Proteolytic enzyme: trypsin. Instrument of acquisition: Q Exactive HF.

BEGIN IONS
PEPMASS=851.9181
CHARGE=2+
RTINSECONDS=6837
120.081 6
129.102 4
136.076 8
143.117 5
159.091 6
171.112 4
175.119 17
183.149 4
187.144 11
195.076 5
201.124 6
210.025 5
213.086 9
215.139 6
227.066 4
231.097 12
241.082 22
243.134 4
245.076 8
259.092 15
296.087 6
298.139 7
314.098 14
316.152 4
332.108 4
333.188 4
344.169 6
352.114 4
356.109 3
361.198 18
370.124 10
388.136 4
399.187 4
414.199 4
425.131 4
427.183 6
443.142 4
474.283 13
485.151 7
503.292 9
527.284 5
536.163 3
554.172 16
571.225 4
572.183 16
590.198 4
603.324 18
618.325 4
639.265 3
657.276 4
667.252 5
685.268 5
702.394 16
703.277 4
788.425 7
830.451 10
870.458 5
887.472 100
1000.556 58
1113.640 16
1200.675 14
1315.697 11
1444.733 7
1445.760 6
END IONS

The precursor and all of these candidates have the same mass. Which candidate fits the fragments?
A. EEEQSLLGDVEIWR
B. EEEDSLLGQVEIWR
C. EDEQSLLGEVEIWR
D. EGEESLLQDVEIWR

It is B, EEEDSLLGQVEIWR.

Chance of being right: 0.99
Matched peaks: 175.119: y1 | 361.198: y2 | 474.283: y3 | 603.324: y4 | 702.394: y5 | 830.451: y6 | 887.472: y7 | 1000.556: y8 | 1113.640: y9 | 1200.675: y10 | 1315.697: y11 | 1444.733: y12 | 259.092: b2 | 388.136: b3 | 590.198: b5 | 703.277: b6 | 344.169: y2-NH3 | 241.082: b2-H2O | 370.124: b3-H2O | 485.151: b4-H2O | 572.183: b5-H2O | 685.268: b6-H2O | 231.097: a2 | 143.117: internal LG-CO | 171.112: internal LG | 201.124: internal SL | 215.139: internal EI-CO | 227.066: internal ED-H2O | 243.134: internal EI | 245.076: internal ED | 298.139: internal DSL-H2O | 314.098: internal EDS-H2O | 316.152: internal DSL | 332.108: internal EDS | 414.199: internal GQVE | 159.091: immonium W